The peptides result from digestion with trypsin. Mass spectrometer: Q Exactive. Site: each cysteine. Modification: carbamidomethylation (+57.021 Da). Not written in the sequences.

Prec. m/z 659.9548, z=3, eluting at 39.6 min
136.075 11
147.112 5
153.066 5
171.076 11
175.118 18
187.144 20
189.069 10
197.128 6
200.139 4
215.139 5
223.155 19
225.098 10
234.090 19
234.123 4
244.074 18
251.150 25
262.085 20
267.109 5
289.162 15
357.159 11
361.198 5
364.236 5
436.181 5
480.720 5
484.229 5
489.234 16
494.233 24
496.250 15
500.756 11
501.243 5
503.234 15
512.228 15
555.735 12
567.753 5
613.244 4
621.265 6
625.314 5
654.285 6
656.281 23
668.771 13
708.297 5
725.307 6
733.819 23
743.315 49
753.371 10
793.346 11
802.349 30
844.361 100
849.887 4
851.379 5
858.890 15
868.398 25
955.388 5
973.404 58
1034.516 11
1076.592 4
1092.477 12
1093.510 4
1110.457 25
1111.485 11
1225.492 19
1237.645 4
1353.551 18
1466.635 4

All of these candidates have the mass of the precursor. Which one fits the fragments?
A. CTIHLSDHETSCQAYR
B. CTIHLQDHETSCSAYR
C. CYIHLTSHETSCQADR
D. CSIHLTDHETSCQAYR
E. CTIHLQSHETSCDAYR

CTIHLQDHETSCSAYR, option B. Count the b and y ions that match: 9 for A, 22 for B, 2 for C, 1 for D and 13 for E.

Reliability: near certain
Peak annotations:
y1 175.118
y4 496.250
y5 656.281
y6 743.315
y7 844.361
y8 973.404
y9 1110.457
y9^2 555.735
y10 1225.492
y10^2 613.244
y11 1353.551
y12 1466.635
y12^2 733.819
y13^2 802.349
y14^2 858.890
b2 262.085
b4 512.228
b5 625.314
b6 753.371
b7 868.398
b8^2 503.234
b9^2 567.753
y6-18 725.307
y8-18 955.388
y11-17^2 668.771
y13-18^2 793.346
y14-18^2 849.887
b2-18 244.074
b3-18 357.159
b7-17 851.379
a2 234.090
p-17^3 654.285
int TI-28 187.144
int TI-18 197.128
int TI 215.139
int IH-28 223.155
int IH 251.150
int HE 267.109
int IHL 364.236
int HLQD 494.233
imm Y 136.075